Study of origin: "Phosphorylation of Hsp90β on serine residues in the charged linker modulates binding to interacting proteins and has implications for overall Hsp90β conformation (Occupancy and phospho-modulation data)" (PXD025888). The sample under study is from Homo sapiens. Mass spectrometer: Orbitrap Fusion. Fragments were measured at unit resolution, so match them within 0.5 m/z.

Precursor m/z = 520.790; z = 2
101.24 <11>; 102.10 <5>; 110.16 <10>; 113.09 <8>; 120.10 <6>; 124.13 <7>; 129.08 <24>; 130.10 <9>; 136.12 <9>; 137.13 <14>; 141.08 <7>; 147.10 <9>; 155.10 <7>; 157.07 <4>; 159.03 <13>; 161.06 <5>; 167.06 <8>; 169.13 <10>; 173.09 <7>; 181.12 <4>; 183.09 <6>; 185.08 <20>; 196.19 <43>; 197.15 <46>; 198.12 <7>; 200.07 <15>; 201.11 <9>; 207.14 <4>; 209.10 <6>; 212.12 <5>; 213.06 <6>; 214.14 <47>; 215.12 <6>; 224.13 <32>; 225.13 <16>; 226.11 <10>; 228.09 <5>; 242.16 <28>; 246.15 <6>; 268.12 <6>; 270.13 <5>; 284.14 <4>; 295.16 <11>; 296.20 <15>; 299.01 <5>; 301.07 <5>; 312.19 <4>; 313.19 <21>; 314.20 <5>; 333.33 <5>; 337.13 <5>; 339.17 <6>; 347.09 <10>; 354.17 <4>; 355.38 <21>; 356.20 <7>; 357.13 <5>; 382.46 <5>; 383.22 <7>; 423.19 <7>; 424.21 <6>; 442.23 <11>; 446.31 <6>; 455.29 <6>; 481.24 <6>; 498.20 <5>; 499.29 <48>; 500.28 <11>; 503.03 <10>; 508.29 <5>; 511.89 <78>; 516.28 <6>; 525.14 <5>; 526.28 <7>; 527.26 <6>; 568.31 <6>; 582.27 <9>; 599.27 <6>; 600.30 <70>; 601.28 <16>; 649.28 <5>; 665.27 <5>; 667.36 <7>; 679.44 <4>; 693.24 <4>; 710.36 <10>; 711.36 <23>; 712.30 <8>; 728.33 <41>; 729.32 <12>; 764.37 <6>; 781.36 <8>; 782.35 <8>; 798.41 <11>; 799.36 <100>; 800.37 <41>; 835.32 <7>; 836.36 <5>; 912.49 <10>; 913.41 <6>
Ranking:
- QLAQTGSLGR(+10), 0.99
Monoisotopic mass: 1039.5650 Da | Bonds covered: 7 of 9 | Protein match: SH3 domain-binding protein 1 (SH3BP1, Q9Y3L3) | Species: Homo sapiens | Residues the ladder does not order: S7-G9
Fragment annotation: y(1) at 185.08 | y(4) at 442.23 | y(5) at 499.29 | y(6) at 600.30 | y(7) at 728.33 | y(8) at 799.36 | y(9) at 912.49 | b(3) at 313.19 | b(6) at 599.27 | y(1)-18 at 167.06 | y(5)-18 at 481.24 | y(7)-18 at 710.36 | y(7)-17 at 711.36 | b(3)-18 at 295.16 | b(3)-17 at 296.20 | b(4)-18 at 423.19 | a(2) at 214.14 | y(2)-18 or b(2)-18 at 224.13 | y(2) or b(2) at 242.16 | b(6)-17 or y(6)-18 at 582.27 | b(8)-18 or y(8)-18 at 781.36 | p-18(2+) at 511.89 | y(5) iso1 at 500.28 | y(6) iso1 at 601.28 | y(7)-17 iso1 at 712.30 | y(7) iso1 at 729.32 | y(8) iso1 at 800.37 | y(9) iso1 at 913.41